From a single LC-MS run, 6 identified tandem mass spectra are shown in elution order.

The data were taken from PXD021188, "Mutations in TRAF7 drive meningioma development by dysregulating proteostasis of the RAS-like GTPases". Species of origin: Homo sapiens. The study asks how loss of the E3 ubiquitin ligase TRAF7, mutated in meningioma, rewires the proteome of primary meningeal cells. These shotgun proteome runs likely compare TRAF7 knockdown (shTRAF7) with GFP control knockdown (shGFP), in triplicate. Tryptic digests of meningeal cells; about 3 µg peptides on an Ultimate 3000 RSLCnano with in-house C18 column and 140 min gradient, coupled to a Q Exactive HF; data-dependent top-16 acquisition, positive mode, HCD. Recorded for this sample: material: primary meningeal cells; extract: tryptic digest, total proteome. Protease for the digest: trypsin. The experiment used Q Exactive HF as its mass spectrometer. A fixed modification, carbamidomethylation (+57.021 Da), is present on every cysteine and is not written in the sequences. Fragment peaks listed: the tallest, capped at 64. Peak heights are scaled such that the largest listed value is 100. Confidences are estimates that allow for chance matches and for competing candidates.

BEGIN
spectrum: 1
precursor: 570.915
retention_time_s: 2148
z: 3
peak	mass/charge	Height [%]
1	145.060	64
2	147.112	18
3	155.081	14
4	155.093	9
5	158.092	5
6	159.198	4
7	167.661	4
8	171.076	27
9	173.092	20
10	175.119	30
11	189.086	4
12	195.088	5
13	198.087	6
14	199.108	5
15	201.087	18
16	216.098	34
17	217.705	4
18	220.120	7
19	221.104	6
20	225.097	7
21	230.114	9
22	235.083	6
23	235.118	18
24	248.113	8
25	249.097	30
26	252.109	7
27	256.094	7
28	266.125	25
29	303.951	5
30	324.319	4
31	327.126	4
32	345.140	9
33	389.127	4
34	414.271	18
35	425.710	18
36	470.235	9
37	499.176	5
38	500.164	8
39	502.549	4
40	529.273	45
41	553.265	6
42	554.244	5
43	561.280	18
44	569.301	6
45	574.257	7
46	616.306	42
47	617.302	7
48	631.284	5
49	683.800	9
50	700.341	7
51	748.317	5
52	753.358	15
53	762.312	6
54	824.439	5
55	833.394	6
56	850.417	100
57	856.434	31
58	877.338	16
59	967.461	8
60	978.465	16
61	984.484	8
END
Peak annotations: 175.119 y1; 529.273 y4; 616.306 y5; 753.358 y6; 850.417 y7; 425.710 y7++; 978.465 y9; 683.800 y13++; 748.317 y14++; 145.060 b2; 216.098 b3; 345.140 b4; 158.092 y1-NH3; 833.394 y7-NH3; 198.087 b3-H2O; 327.126 b4-H2O; 499.176 b6-H2O; 173.092 internal-AE-CO; 201.087 internal-AE; 225.097 internal-HS; 230.114 internal-TGA; 235.118 internal-PH; 389.127 internal-GDDT
Candidate: SGAEGDDTGAPHSPQER - 99%
Explained intensity: 57%

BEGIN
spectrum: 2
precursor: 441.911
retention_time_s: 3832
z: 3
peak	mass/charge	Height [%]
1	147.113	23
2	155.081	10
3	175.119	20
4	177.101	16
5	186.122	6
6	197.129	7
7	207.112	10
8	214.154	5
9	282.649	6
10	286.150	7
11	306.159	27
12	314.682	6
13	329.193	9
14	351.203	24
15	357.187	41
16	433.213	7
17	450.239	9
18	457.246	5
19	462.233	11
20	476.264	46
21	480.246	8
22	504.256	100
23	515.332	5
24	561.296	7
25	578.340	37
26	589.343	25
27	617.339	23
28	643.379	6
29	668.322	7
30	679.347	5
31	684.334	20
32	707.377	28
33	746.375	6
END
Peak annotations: 147.113 y1; 578.340 y4; 707.377 y5; 286.150 b2; 357.187 b3; 504.256 b4; 617.339 b5; 746.375 b6; 329.193 a3; 476.264 a4; 589.343 a5
Candidate: REAFLEQFRK - 99%
Explained intensity: 61%

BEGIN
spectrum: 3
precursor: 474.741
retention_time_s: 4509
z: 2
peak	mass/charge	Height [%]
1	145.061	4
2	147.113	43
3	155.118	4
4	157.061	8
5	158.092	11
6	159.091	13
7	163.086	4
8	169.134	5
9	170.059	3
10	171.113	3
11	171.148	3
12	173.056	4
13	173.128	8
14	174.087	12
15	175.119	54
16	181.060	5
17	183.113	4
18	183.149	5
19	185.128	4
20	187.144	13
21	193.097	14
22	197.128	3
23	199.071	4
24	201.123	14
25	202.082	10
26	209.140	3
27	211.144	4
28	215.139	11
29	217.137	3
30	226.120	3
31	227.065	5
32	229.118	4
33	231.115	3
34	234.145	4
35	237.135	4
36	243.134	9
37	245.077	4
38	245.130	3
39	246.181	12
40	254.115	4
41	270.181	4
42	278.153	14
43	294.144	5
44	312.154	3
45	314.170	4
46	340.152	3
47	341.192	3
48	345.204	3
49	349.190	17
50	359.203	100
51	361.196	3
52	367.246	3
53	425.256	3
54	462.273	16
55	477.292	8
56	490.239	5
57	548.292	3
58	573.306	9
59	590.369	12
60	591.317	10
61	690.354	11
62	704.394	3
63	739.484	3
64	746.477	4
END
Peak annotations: 147.113 y1; 278.153 y2; 349.190 y3; 462.273 y4; 591.317 y5; 704.394 y6; 245.077 b2; 573.306 y5-H2O; 227.065 b2-H2O; 340.152 b3-H2O; 314.170 internal-ELA
Candidate: EDLELAMK - 99%
Explained intensity: 22%

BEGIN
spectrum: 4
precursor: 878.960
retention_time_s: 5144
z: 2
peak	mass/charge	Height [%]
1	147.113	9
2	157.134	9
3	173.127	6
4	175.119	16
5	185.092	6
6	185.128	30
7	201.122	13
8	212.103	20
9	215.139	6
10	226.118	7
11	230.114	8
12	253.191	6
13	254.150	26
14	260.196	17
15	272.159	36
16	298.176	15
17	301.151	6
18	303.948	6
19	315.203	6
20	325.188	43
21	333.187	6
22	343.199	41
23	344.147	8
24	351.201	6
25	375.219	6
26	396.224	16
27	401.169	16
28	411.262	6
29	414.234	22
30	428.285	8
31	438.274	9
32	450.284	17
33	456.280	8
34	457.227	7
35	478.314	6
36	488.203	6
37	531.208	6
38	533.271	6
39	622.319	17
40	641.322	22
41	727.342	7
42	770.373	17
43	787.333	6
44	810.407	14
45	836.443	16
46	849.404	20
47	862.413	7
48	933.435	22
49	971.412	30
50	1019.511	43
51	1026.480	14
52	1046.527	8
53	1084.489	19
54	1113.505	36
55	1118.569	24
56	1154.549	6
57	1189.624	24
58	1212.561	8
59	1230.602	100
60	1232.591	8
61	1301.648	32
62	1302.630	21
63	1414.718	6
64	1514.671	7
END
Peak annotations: 147.113 y1; 260.196 y2; 375.219 y3; 641.322 y5; 770.373 y6; 933.435 y7; 1046.527 y8; 1230.602 y10; 1301.648 y11; 1414.718 y12; 185.128 b2; 272.159 b3; 343.199 b4; 456.280 b5; 254.150 b3-H2O; 325.188 b4-H2O; 438.274 b5-H2O; 157.134 a2; 315.203 a4; 428.285 a5; 173.127 internal-SI-CO; 185.092 internal-PS; 201.122 internal-SI; 212.103 internal-ASA-H2O; 230.114 internal-ASA; 298.176 internal-PSI; 727.342 internal-PSIYEH
Candidate: LASALAPSIYEHEDIK - 99%
Explained intensity: 52%

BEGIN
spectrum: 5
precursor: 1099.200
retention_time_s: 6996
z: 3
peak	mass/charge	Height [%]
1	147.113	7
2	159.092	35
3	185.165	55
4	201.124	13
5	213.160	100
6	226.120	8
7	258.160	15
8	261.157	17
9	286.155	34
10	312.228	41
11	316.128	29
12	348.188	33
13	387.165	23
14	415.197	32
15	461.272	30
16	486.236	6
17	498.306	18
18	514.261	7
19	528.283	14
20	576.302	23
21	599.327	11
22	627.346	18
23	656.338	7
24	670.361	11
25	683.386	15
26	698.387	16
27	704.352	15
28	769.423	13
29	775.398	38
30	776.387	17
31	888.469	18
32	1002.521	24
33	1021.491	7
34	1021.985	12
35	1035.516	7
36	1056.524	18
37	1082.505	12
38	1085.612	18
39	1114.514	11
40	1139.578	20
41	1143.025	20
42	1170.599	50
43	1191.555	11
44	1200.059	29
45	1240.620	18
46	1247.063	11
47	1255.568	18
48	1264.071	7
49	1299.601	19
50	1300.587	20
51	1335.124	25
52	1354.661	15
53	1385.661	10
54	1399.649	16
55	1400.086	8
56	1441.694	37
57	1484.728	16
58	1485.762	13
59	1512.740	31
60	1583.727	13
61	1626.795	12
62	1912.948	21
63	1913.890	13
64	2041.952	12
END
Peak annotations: 147.113 y1; 261.157 y2; 348.188 y3; 461.272 y4; 576.302 y5; 704.352 y6; 775.398 y7; 888.469 y8; 1002.521 y9; 1240.620 y11; 1354.661 y12; 1441.694 y13; 1512.740 y14; 1912.948 y18; 2041.952 y19; 1021.491 y19++; 1114.514 y21++; 1143.025 y22++; 1200.059 y23++; 1264.071 y24++; 1299.601 y25++; 1335.124 y26++; 1399.649 y27++; 213.160 b2; 312.228 b3; 498.306 b4; 627.346 b5; 698.387 b6; 769.423 b7; 1139.578 b11; 1191.555 y23-NH3++; 1255.568 y24-NH3++; 185.165 a2; 201.124 internal-LS; 258.160 internal-VW-CO; 286.155 internal-VW; 316.128 internal-WE; 387.165 internal-WEA; 415.197 internal-VWE; 486.236 internal-VWEA; 159.092 immonium W; 1021.985 y19++ M+1
Candidate: LVVWEAAQNGADEGTELASNTHNIAQDLSNK - 99%
Explained intensity: 76%

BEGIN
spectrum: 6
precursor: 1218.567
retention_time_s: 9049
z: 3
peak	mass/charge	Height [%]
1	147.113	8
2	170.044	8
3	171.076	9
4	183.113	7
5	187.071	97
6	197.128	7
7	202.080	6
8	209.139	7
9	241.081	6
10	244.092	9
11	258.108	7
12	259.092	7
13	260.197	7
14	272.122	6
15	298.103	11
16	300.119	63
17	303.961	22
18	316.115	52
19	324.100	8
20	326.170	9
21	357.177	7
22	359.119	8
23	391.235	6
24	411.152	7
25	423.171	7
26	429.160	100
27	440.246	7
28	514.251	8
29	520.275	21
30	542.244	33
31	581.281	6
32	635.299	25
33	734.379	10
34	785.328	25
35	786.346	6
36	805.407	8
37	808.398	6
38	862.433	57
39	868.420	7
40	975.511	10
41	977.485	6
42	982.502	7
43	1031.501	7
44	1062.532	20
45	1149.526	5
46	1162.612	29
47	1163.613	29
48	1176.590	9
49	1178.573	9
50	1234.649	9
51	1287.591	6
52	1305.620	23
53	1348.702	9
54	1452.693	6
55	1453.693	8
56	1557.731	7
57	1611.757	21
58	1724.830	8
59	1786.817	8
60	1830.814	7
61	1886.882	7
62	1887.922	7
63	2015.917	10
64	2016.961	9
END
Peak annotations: 147.113 y1; 260.197 y2; 391.235 y3; 520.275 y4; 635.299 y5; 734.379 y6; 805.407 y7; 862.433 y8; 975.511 y9; 1062.532 y10; 1176.590 y11; 1305.620 y12; 1452.693 y13; 171.076 b2; 300.119 b3; 429.160 b4; 542.244 b5; 785.328 b7; 411.152 b4-H2O; 272.122 a3; 514.251 a5; 187.071 internal-GE; 197.128 internal-PV; 202.080 internal-NS; 241.081 internal-EE-H2O; 244.092 internal-NE; 259.092 internal-EE; 298.103 internal-GEE-H2O; 316.115 internal-GEE; 326.170 internal-PVE; 357.177 internal-EIN; 359.119 internal-NED; 1453.693 y13 M+1
Candidate: (ac)-AGEEINEDYPVEIHEYLSAFENSIGAVDEMLK - 99%
Explained intensity: 70%